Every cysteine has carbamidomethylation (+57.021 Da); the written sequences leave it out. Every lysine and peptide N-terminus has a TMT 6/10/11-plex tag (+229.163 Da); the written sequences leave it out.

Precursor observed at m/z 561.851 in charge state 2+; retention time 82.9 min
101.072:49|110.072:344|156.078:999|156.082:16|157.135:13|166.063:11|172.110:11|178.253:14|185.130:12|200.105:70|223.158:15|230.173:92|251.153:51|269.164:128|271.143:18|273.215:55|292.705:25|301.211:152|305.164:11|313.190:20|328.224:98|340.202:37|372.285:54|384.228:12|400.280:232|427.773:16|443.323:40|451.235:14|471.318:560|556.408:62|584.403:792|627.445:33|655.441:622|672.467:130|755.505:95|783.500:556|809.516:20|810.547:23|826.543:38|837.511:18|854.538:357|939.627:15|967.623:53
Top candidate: AVALAQALH
Confidence: 99%
Formula: C48[13C]4H88N13[15N]O13 | Theoretical neutral mass: 1121.6760 Da | Backbone bonds with an ion: 8 of 8 | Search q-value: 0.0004 | Taxon: Desulfitobacterium hafniense | Observed mass: 1121.687 Da | Termini: one end was not made by the enzyme | Residues whose order the peaks leave open: none
Fragment annotation: y(1) = 156.078, y(2) = 269.164, y(3) = 340.202, b(1) = 301.211, b(2) = 400.280, b(3) = 471.318, b(4) = 584.403, b(5) = 655.441, b(6) = 783.500, b(7) = 854.538, b(8) = 967.623, y(2)-H2O = 251.153, y(4)-NH3 = 451.235, b(7)-NH3 = 837.511, a(1) = 273.215, a(2) = 372.285, a(3) = 443.323, a(4) = 556.408, a(5) = 627.445, a(6) = 755.505, a(7) = 826.543, a(8) = 939.627, AL-CO internal = 157.135, AQ-CO internal = 172.110, AL internal = 185.130, AQ internal = 200.105, AQA internal = 271.143, LAQ internal = 313.190, ALAQ internal = 384.228, immonium Q = 101.072, immonium H = 110.072, intact tag = 230.173

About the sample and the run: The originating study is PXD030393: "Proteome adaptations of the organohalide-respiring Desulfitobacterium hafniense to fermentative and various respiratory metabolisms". The analysed material came from Desulfitobacterium hafniense DCB-2. Sample details: strain: DCB-2; material: cells; extract: OFF-Gel peptide fraction; fraction: 10. Proteolytic enzyme: trypsin. Measured on Orbitrap Fusion Lumos (HCD).